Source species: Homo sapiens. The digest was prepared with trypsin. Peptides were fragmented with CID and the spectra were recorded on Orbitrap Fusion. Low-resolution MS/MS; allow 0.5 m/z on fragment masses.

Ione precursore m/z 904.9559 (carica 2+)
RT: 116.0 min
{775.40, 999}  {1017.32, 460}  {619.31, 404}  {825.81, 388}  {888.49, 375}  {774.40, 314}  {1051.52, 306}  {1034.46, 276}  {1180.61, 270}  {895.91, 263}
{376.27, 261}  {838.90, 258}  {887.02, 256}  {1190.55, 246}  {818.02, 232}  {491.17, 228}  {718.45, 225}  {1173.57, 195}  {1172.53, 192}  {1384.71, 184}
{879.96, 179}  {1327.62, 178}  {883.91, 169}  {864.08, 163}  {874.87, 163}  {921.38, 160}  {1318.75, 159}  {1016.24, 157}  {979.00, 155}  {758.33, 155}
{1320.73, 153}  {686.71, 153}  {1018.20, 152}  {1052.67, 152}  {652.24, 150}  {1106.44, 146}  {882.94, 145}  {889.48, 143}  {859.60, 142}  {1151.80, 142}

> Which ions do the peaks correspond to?
376.27 (y1 +K(tmt)) | 491.17 (y2 +D) | 619.31 (y3 +Q) | 718.45 (y4 +V) | 775.40 (y5 +G) | 888.49 (y6 +L) | 1051.52 (y7 +Y) | 1180.61 (y8 +E) | 1327.62 (y9 +F) | 1384.71 (y10 +G) | 774.40 (y11 2+ +Y) | 758.33 (b6) | 921.38 (b7 +Y) | 1034.46 (b8 +L) | 1190.55 (b10 +GV) | 1017.32 (b8-NH3) | 1172.53 (b10-H2O) | 1173.57 (b10-NH3) | 895.91 (p-H2O 2+) | 889.48 (y6 iso1) | 1018.20 (b8-NH3 iso1) | 1052.67 (y7 iso1)

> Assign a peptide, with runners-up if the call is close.
* FNYGFEYLGVQDK(tmt) | very strong

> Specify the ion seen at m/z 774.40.
m/z 774.40 is assigned as y11 2+, that is, the last 11 residues (YGFEYLGVQDK), charge 2+.

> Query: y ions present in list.
y1, y2, y3, y4, y5, y6, y7, y8, y9, y10 and y11.

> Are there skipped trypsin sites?
Missed sites: 0.

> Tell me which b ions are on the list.
b6, b7, b8 and b10.